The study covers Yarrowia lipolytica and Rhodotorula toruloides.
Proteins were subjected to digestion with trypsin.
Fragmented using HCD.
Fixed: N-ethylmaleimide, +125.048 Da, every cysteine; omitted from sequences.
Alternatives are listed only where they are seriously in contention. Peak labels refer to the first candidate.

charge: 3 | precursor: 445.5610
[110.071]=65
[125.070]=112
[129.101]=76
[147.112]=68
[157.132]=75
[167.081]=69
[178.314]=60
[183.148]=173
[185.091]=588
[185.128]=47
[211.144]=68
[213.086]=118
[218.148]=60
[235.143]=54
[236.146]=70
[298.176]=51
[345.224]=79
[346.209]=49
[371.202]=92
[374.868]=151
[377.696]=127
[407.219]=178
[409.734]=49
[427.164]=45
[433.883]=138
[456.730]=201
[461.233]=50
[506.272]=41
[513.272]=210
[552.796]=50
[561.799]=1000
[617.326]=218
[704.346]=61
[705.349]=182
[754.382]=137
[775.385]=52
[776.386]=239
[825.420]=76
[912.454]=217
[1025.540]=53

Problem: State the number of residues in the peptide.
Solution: A total of 13 residues.

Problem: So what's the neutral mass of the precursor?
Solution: Evaluating 3 × (m/z − 1.00728) gives 1333.661 Da.

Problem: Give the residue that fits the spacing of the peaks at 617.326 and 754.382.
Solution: A residue mass of 137.059, that of histidine (H), matches the observed gap of 137.056.

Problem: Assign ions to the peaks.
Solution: 147.11 = y1 +K; 218.15 = y2 +A; 346.21 = y3 +Q; 461.23 = y4 +D; 617.33 = y6 +GV; 754.38 = y7 +H; 377.70 = y7^2; 825.42 = y8 +A; 912.45 = y9 +S; 456.73 = y9^2; 1025.54 = y10 +L; 513.27 = y10^2; 561.80 = y11^2 +P; 374.87 = y11^3; 407.22 = y12^3 +P; 213.09 = b2 +DP; 129.10 = y1-H2O; 552.80 = y11-H2O^2; 185.09 = a2; 183.15 = int PL-CO; 211.14 = int PL; 298.18 = int PLS; 506.27 = int PLSAH; 110.07 = Imm-H

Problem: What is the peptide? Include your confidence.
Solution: DPPLSAHGVDQAK
Confidence in the match: high, 99%